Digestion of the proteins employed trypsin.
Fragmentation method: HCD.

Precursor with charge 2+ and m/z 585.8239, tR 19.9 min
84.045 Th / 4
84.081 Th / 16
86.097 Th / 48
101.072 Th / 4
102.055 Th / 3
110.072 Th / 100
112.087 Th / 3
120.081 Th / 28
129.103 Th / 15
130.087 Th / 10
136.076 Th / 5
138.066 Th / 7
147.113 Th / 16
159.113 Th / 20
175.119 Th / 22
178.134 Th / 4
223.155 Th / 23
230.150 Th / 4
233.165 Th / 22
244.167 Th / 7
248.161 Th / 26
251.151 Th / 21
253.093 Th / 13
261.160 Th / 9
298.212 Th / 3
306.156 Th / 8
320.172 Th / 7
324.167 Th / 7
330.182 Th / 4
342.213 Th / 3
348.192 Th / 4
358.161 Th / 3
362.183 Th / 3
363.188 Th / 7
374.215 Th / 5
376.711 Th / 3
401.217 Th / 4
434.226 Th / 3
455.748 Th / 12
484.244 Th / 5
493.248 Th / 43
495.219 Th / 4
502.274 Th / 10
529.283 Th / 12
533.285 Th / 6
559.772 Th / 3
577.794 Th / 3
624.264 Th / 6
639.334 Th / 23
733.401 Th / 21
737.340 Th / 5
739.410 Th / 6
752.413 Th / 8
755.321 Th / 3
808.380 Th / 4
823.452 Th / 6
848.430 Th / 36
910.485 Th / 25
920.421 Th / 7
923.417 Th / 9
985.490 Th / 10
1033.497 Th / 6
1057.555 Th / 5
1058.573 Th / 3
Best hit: IFSALHQAQR
Conf.: 99%
Elemental formula: C52H83N17O14 | Calculated mass: 1169.6305 Da | Mass error: +2.3 ppm | Intensity explained: 47% | Bonds covered: 8 of 9 | Neutral mass: 1169.633 Da | Residues the ladder does not order: A8-Q9
Marked peaks:
175.119 → y1
374.215 → y3
502.274 → y4
639.334 → y5
320.172 → y5(2+)
752.413 → y6
376.711 → y6(2+)
823.452 → y7
910.485 → y8
455.748 → y8(2+)
1057.555 → y9
529.283 → y9(2+)
261.160 → b2
348.192 → b3
330.182 → b3-H2O
401.217 → b4-H2O
233.165 → a2
84.045 → imm. Q-NH3
86.097 → imm. L/I
101.072 → imm. Q
110.072 → imm. H
112.087 → imm. R-NH3
120.081 → imm. F
Probably co-isolated: HLEDELADTK (2+), giving y1 147.113, y2 248.161, b2 251.151, y3 363.188, y4 434.226, b4 495.219, b5 624.264, b7 808.380, y8 920.421, b8 923.417